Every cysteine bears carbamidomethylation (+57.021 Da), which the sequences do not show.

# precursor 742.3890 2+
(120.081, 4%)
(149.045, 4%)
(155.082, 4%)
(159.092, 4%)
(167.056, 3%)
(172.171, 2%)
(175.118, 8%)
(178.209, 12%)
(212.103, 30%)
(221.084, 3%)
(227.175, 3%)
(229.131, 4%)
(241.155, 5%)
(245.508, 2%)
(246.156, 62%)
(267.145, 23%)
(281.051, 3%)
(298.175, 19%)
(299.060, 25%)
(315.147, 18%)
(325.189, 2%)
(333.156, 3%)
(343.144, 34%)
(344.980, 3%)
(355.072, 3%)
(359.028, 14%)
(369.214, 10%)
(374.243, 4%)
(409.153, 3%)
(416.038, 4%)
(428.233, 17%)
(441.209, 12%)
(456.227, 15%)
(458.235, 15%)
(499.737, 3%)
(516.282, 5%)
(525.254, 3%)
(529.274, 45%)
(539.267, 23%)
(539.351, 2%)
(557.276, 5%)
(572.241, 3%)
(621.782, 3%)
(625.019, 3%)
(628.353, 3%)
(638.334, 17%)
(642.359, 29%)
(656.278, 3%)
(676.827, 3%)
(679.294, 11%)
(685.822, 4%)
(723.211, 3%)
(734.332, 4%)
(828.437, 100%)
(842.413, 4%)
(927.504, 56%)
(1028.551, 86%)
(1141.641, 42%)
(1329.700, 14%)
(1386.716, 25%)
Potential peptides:
1. PGGMLTVWLAPDAR - 0.99
Modified residues: none
Molecular formula: C67H106N18O18S
Precursor error: -1.3 ppm
Matched intensity: 76%
Cleavages seen: 12 of 13
Source protein: Probable malonyl-CoA-acyl carrier protein transacylase, mitochondrial (LOC113500975, A0A7E5WAP3)
Position in protein: 209-222
Taxon: Trichoplusia ni
Neutral mass: 1482.763 Da
Order taken from the database: P11-D12
Peak annotations:
m/z 828.44: y7
m/z 1028.55: y9
m/z 246.16: y2
m/z 927.50: y8
m/z 529.27: y5
m/z 1141.64: y10
m/z 343.14: b4
m/z 212.10: b3
m/z 642.36: y6
m/z 1386.72: y13
m/z 539.27: b6-H2O
m/z 315.15: a4
m/z 428.23: a5
m/z 638.33: b7-H2O
m/z 458.24: y4
m/z 456.23: b5
m/z 1329.70: y12
m/z 441.21: y4-NH3
m/z 175.12: y1
m/z 557.28: b6
m/z 159.09: immonium W
m/z 229.13: y2-NH3
m/z 155.08: b2

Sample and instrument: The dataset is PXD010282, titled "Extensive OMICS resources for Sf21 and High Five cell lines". Species listed for the study: Spodoptera frugiperda and Trichoplusia ni. Sample details: strain: High Five; material: cells; extract: tryptic peptides, high pH reversed-phase prefractionated; method: MaxQuant Andromeda peak list, HCD FTMS. Peptides were generated by digestion with trypsin. Where isotope peaks gave a fragment's charge, it was converted to its singly charged m/z.